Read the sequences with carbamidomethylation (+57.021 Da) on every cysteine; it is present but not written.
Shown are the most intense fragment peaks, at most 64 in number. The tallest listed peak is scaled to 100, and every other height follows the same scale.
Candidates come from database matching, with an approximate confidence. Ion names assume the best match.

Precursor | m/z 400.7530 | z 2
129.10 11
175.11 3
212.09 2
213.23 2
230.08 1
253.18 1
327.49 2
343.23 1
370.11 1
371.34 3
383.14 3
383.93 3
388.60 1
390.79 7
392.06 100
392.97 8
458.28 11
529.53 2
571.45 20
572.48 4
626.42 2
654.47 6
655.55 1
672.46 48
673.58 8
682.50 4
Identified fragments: 175.11 y1 | 343.23 b3 | 371.34 y3 | 392.06 precursor-H2O++ | 458.28 y4 | 571.45 y5 | 572.48 y5 iso1 | 626.42 b6 | 654.47 y6-H2O | 655.55 y6-H2O iso1 | 672.46 y6 | 673.58 y6 iso1
Putative IDs:
- KTISPVR (prob. 99%)
Modified residues: none
Calculated monoisotopic mass: 799.4916 Da
Backbone bonds with an ion: 5 of 6
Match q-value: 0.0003
Observed mass: 799.491 Da
Order not shown by the fragments: P5-V6

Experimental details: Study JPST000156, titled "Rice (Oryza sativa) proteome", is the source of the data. Organism of origin: Oryza sativa. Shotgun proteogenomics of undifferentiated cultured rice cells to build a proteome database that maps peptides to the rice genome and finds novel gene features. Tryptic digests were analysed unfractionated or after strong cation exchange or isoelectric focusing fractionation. Experimental condition: material: undifferentiated cultured cells; extract: tryptic digest. Protease used: trypsin. The data come from LTQ Orbitrap. Expect fragment mass errors of up to 0.5 m/z.